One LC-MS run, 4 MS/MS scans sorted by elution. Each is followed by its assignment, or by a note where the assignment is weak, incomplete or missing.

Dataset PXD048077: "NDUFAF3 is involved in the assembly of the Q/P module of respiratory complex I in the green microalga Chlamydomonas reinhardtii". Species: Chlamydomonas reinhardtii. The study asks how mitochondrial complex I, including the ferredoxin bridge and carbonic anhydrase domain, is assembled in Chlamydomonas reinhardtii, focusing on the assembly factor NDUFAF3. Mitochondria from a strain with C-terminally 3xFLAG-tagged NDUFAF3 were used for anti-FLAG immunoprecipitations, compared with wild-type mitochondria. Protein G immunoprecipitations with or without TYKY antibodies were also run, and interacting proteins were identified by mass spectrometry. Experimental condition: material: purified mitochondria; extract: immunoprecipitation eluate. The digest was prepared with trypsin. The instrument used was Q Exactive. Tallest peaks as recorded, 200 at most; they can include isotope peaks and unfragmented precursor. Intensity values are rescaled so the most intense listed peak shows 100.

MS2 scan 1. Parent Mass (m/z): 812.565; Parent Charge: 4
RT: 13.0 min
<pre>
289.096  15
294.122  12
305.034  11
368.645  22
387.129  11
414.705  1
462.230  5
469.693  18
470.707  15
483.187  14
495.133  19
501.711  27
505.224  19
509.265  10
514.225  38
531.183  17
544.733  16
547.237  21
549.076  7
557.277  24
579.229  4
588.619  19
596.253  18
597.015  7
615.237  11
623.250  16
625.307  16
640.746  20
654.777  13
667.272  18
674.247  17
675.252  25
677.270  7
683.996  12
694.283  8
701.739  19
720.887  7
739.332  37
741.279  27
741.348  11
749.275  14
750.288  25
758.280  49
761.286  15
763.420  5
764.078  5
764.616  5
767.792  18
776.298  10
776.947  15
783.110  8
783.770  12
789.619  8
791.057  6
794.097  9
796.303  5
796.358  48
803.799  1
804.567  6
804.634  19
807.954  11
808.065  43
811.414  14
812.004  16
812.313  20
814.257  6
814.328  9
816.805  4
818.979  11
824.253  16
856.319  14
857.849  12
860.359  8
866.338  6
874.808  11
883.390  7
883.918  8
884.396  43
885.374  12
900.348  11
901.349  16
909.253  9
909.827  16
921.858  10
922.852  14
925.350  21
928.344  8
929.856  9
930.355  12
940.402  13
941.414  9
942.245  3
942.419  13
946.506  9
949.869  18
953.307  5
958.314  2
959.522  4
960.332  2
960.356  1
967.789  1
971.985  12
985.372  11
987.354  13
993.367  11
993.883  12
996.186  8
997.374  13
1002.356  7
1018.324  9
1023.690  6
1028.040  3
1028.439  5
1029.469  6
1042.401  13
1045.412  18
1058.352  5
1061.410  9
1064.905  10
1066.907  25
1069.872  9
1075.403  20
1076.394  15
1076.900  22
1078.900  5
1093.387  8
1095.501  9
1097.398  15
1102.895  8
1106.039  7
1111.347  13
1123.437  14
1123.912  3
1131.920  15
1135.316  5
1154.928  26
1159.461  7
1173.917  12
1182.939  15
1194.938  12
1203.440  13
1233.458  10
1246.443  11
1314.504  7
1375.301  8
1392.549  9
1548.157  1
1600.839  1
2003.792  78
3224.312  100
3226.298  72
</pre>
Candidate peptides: {"GGSGGSHGGGSGFGGESGGSYGGGEEASGSGGGYGGGSGK and an aluminium ion in place of three protons (+23.958 Da), position not fixed by the fragments": 0.40}
Peak identities:
m/z 796.358: y10
m/z 808.065: prec-H2O^4
m/z 514.225: y13^2
m/z 739.332: y9
m/z 501.711: b13^2
m/z 925.350: b24-H2O^2
m/z 1075.403: b26^2
m/z 505.224: y13-H2O^2
m/z 949.869: y23-NH3^2
m/z 767.792: y19-NH3^2
m/z 901.349: y21^2
m/z 623.250: b16^2
m/z 470.707: y12^2
m/z 1182.939: b29^2
m/z 1123.437: y27^2
m/z 940.402: y12
m/z 930.355: y22^2 isotope
m/z 1173.917: b29-H2O^2
m/z 993.367: y24-NH3^2
m/z 776.298: y19^2
m/z 929.856: y22^2
m/z 1314.504: b17-H2O
m/z 883.390: y11
m/z 462.230: y6
m/z 579.229: b8-H2O

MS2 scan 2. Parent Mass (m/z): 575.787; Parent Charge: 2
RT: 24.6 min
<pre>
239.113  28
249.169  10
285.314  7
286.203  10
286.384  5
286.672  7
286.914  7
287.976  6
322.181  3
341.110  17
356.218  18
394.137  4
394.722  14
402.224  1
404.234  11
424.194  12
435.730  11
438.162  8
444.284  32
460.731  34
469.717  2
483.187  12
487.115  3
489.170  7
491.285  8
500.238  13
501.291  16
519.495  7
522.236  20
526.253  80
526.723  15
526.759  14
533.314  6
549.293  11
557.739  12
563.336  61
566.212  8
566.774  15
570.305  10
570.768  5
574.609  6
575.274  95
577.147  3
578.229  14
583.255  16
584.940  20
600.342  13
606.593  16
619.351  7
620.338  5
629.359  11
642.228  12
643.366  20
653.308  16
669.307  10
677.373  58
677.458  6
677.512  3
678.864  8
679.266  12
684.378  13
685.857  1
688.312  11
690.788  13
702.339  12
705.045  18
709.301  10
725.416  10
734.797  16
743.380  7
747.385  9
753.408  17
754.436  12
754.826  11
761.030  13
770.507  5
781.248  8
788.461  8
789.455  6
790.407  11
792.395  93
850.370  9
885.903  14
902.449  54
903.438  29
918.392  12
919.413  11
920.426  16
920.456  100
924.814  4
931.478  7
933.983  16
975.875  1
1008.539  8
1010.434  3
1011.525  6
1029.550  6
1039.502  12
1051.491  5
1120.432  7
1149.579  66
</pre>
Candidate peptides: {"VMQN(+0.98)NAAVFR": 0.98}
Protein's organism: Chlamydomonas reinhardtii
Peak identities:
m/z 920.456: y8
m/z 792.395: y7
m/z 526.253: y9^2
m/z 563.336: y5
m/z 677.373: y6
m/z 460.731: y8^2
m/z 903.438: y8-NH3
m/z 566.774: prec-H2O^2
m/z 526.759: y9^2 isotope
m/z 404.234: y3-NH3
m/z 1051.491: y9
m/z 322.181: y2

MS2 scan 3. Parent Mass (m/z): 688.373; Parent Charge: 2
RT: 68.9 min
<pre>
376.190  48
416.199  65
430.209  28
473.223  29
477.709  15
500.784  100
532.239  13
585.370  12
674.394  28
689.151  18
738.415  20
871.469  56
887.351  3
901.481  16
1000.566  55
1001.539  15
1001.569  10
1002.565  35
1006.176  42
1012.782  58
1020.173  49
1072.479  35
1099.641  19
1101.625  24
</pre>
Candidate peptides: {"FEVVYH(+15.99)LLSPR": 0.65, "FEVVYHLLSP(+15.99)R": 0.10}
Localization is not certain.
Peak identities (best match):
m/z 500.784: y8^2
m/z 1000.566: y8
m/z 376.190: b3
m/z 430.209: internal YH(+15.99)L
m/z 738.415: y6
m/z 1099.641: y9
m/z 901.481: y7
m/z 585.370: y5
m/z 1001.569: y8 isotope

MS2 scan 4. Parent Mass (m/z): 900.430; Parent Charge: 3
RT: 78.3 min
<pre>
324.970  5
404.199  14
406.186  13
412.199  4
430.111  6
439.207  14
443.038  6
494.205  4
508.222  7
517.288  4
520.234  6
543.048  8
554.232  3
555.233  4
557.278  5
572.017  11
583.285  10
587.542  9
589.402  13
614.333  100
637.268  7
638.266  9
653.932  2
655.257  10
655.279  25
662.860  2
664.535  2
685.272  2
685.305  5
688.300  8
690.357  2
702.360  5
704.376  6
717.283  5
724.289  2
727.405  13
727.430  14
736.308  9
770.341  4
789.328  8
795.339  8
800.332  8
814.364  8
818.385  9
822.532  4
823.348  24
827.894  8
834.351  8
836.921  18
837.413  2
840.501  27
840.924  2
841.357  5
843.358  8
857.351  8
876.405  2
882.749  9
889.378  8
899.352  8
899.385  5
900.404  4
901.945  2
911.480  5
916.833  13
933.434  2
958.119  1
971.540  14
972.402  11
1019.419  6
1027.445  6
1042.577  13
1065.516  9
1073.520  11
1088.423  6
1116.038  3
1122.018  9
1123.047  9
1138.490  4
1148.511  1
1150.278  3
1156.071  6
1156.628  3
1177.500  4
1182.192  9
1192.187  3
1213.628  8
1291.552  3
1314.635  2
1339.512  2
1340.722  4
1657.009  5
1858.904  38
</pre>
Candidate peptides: {"C(+39.99)PVVDTWWQTETGNAMLIPLPC(+57.02)K": 0.70}
Peak identities:
m/z 614.333: y5
m/z 1858.904: y16
m/z 840.501: y7
m/z 655.279: b6
m/z 823.348: b7-H2O
m/z 836.921: y15^2
m/z 971.540: y8
m/z 404.199: y3
m/z 439.207: b4
m/z 727.405: y6
m/z 1042.577: y9
m/z 1073.520: y18^2
m/z 1122.018: y19-H2O^2
m/z 1213.628: y11
m/z 637.268: b6-H2O
m/z 1027.445: b8
m/z 841.357: b7
m/z 517.288: y4
m/z 554.232: b5
m/z 1156.628: y10